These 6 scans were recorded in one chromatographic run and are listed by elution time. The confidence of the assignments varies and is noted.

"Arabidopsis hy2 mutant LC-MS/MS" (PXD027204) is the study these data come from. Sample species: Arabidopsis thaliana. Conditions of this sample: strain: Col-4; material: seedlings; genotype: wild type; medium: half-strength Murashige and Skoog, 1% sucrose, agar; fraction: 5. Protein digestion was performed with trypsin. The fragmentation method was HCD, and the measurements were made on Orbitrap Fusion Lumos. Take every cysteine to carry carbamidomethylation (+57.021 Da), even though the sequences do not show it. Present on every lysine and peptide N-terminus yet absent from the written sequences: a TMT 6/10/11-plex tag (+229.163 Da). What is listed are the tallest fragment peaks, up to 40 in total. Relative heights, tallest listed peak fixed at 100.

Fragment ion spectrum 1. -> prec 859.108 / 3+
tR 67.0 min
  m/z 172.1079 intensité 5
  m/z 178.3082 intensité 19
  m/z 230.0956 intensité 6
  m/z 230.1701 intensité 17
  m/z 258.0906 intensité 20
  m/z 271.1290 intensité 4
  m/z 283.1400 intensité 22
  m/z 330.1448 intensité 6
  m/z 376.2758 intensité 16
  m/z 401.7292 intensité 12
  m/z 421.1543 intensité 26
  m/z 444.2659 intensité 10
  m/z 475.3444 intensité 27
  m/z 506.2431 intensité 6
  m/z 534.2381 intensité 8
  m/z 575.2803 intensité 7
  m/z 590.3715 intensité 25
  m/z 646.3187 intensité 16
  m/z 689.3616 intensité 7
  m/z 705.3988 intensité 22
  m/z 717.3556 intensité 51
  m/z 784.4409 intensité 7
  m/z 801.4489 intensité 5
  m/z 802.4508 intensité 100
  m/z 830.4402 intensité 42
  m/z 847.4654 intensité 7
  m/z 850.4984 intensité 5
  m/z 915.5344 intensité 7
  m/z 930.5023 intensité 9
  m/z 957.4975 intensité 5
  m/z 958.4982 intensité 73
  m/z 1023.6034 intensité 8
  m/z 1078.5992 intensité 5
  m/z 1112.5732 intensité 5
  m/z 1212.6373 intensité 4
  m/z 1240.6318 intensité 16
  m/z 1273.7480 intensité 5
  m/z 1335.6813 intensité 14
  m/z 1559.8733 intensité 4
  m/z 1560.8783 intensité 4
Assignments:
m/z 376.28: y1
m/z 475.34: y2
m/z 590.37: y3
m/z 705.40: y4
m/z 802.45: y5
m/z 401.73: y5^2
m/z 915.53: y6
m/z 1078.60: y7
m/z 1335.68: y9
m/z 575.28: b3
m/z 646.32: b4
m/z 717.36: b5
m/z 830.44: b6
m/z 958.50: b7
m/z 1112.57: b9
m/z 1240.63: b10
m/z 784.44: y5-H2O
m/z 689.36: a5
m/z 930.50: a7
m/z 1212.64: a10
m/z 230.10: internal PC-CO
m/z 258.09: internal PC
m/z 283.14: internal QPG
m/z 421.15: internal PCY
m/z 534.24: internal PCYL
m/z 230.17: intact tag
Assignment: ANCAAIQPGQPCYLPN[Deamidated]DVK
Match confidence: 0.99

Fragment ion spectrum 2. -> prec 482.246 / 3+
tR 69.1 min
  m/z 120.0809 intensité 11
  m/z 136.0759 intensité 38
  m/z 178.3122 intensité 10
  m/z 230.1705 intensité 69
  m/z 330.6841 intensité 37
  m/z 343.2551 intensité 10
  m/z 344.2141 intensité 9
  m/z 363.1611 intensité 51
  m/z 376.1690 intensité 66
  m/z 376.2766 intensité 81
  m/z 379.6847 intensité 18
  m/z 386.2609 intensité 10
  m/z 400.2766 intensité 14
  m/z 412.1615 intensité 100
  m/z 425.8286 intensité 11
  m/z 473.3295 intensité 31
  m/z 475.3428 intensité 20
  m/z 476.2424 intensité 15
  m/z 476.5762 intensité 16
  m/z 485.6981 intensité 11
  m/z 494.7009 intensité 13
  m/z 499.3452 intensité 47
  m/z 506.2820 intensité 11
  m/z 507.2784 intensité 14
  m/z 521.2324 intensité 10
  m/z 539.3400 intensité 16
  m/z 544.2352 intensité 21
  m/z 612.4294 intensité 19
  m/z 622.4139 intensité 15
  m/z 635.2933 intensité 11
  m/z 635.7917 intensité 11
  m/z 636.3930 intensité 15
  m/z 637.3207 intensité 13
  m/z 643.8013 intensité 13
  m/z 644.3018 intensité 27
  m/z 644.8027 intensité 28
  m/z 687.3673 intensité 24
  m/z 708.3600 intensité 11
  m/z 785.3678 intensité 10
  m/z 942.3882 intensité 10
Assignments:
m/z 376.28: y1
m/z 475.34: y2
m/z 622.41: y3
m/z 344.21: b2
m/z 507.28: b3
m/z 379.68: y4-NH3^2
m/z 476.24: parent-H2O^3
m/z 120.08: Imm-F
m/z 136.08: Imm-Y
m/z 230.17: intact tag
m/z 476.58: parent-H2O^3+i
Assignment: GGYYDFVK and a calcium ion in place of two protons (+37.947 Da), position not fixed by the fragments
Match confidence: 0.90

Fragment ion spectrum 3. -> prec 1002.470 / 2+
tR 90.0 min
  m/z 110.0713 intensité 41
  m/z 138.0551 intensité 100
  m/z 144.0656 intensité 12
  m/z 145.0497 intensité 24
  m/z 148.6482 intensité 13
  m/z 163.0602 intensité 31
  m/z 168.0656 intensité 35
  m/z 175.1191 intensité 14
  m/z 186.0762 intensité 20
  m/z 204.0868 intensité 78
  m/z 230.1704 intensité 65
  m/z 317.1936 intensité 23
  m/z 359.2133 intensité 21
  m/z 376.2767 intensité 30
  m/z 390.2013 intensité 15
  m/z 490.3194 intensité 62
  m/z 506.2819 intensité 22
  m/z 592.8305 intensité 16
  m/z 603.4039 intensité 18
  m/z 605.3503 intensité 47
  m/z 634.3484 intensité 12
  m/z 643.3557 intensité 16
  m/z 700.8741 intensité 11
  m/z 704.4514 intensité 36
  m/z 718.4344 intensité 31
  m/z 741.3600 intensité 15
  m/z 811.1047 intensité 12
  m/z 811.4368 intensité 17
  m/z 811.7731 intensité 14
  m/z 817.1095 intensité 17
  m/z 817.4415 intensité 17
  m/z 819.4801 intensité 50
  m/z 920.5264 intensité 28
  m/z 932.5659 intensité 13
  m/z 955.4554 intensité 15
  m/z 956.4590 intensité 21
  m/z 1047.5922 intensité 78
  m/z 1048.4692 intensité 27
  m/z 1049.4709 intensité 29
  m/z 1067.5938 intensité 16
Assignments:
m/z 175.12: y1
m/z 317.19: y3
m/z 1048.47: y9
m/z 390.20: b1
m/z 741.36: b4
m/z 955.46: b6
m/z 230.17: intact tag
m/z 956.46: b6+i
m/z 1049.47: y9+i
Assignment: CFGFVN[Deamidated]FENPEDAAR picked at isotope +1
Match confidence: 0.55
Not ruled out: something unlisted (0.45)

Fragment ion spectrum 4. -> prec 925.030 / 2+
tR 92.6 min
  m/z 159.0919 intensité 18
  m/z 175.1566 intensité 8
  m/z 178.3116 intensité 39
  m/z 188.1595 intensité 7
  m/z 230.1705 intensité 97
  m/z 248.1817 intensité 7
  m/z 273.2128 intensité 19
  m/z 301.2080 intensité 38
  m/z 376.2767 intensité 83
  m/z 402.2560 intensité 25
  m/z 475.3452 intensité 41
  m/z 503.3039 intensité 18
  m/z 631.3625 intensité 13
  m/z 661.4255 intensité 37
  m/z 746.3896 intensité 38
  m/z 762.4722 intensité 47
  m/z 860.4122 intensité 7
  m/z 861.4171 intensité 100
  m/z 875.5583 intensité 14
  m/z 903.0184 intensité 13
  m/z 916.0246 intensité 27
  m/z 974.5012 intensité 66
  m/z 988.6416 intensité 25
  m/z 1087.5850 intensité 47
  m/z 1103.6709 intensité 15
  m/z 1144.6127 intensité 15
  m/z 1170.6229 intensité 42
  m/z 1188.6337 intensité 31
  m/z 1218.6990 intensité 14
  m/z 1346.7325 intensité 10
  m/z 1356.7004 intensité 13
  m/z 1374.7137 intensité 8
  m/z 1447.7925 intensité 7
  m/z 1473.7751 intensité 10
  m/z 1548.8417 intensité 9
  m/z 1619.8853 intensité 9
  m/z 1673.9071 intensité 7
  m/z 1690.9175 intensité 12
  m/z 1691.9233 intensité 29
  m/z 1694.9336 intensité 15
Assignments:
m/z 376.28: y1
m/z 475.35: y2
m/z 661.43: y3
m/z 762.47: y4
m/z 875.56: y5
m/z 988.64: y6
m/z 1103.67: y7
m/z 1218.70: y8
m/z 1447.79: y10
m/z 1548.84: y11
m/z 301.21: b1
m/z 402.26: b2
m/z 503.30: b3
m/z 631.36: b4
m/z 746.39: b5
m/z 861.42: b6
m/z 974.50: b7
m/z 1087.59: b8
m/z 1188.63: b9
m/z 1374.71: b10
m/z 1473.78: b11
m/z 1170.62: b9-H2O
m/z 1356.70: b10-H2O
m/z 273.21: a1
m/z 916.02: parent-H2O^2
m/z 159.09: Imm-W
m/z 230.17: intact tag
Assignment: ATTQDDLLTWVK
Match confidence: 0.99

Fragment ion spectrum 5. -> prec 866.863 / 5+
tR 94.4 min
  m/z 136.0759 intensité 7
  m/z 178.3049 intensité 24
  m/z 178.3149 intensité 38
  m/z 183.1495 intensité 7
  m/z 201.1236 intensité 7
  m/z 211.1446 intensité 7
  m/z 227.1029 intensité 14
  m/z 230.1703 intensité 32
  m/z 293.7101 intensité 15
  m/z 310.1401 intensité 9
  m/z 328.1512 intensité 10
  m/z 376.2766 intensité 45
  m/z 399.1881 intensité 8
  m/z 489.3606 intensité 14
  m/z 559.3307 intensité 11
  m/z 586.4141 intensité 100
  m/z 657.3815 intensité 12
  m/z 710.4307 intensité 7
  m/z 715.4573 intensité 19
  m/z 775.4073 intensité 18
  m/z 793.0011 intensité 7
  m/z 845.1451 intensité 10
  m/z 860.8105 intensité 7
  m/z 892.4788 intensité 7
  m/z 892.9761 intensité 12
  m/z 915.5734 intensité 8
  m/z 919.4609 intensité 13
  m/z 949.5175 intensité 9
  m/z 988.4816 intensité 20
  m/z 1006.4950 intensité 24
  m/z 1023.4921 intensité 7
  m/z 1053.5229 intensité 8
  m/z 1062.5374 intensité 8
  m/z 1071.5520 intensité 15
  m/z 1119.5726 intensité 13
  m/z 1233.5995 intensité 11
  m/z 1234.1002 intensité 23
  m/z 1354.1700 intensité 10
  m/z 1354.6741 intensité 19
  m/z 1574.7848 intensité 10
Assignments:
m/z 376.28: y1
m/z 489.36: y2
m/z 586.41: y3
m/z 293.71: y3^2
m/z 715.46: y4
m/z 915.57: y6
m/z 657.38: y10^2
m/z 559.33: b3
m/z 775.41: b5
m/z 919.46: b7
m/z 1006.50: b8
m/z 1119.57: b9
m/z 1233.60: b19^2
m/z 1354.17: b21^2
m/z 988.48: b8-H2O
m/z 1053.52: b16-NH3^2
m/z 183.15: internal LP-CO
m/z 201.12: internal SI
m/z 211.14: internal LP
m/z 227.10: internal PE
m/z 310.14: internal PET-H2O
m/z 328.15: internal PET
m/z 399.19: internal PETA
m/z 230.17: intact tag
m/z 1234.10: b19^2+i
m/z 1354.67: b21^2+i
Assignment: DTITDSGSISNNDDTKVEDLQLPVPETASLEPIK picked at isotope +1
Match confidence: 0.80
Not ruled out: DTITDSGSISNN[Deamidated]DDTKVEDLQLPVPETASLEPIK (0.05); something unlisted (0.15)
The 1 Da shift has two readings: isotope or deamidation.

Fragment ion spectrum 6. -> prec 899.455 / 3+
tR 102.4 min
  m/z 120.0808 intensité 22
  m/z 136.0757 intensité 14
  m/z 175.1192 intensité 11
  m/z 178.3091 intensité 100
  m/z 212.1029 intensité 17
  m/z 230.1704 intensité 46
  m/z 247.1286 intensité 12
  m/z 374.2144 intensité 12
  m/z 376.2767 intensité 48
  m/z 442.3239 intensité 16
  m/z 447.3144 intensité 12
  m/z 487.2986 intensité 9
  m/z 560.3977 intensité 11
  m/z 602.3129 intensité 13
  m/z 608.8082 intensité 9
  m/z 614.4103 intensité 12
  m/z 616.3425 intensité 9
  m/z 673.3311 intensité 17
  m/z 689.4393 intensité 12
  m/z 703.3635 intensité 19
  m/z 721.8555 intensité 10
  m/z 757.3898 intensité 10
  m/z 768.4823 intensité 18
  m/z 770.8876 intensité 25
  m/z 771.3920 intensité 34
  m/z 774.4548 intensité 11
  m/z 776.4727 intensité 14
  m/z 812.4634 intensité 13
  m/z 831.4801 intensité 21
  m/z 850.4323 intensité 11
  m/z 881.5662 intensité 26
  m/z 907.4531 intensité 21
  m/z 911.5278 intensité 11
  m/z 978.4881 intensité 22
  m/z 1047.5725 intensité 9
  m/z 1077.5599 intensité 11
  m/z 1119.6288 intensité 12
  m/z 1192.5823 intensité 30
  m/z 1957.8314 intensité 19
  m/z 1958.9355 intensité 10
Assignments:
m/z 175.12: y1
m/z 374.21: y3
m/z 487.30: y4
m/z 616.34: y5
m/z 602.31: b3
m/z 703.36: b4
m/z 850.43: b5
m/z 907.45: b6
m/z 978.49: b7
m/z 1077.56: b8
m/z 1192.58: b9
m/z 812.46: y7-CH4SO
m/z 911.53: y8-CH4SO
m/z 120.08: Imm-F
m/z 230.17: intact tag
Assignment: DAWTFGAVDPNSGTAVLM[Oxidation]EIAQR picked at isotope +2
Match confidence: 0.95